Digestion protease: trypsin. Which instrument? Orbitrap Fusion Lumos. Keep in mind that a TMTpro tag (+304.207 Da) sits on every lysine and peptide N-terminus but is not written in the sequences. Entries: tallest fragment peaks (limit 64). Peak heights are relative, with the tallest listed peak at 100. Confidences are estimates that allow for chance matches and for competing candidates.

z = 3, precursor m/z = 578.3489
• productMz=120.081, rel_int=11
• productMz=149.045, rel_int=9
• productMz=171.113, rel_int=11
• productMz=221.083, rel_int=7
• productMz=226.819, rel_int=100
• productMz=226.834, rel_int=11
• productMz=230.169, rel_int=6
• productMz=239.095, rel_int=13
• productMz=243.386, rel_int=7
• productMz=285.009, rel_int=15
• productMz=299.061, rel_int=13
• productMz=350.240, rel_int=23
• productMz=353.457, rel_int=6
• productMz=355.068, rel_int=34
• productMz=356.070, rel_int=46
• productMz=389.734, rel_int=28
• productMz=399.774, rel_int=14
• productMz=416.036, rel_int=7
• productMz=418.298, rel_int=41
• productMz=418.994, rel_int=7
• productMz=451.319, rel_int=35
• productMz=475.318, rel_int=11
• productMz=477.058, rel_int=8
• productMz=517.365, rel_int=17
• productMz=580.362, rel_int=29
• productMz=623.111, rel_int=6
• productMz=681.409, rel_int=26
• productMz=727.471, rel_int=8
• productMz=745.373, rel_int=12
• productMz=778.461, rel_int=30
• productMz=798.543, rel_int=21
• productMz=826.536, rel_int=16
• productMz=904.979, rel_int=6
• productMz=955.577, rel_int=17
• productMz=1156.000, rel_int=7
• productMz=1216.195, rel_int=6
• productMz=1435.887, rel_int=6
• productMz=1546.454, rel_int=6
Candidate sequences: {"LVD[Dehydrated]IVEPTEK": "fairly high"}
Explained intensity: 40%
Bond coverage: 8 of 9
Measured neutral mass: 1732.025 Da
Assigned peaks: 389.734: y4 2+ | 418.298: b1 | 451.319: y1 | 517.365: b2 | 580.362: y2 | 681.409: y3 | 727.471: b4 | 778.461: y4 | 798.543: a5 | 826.536: b5 | 955.577: b6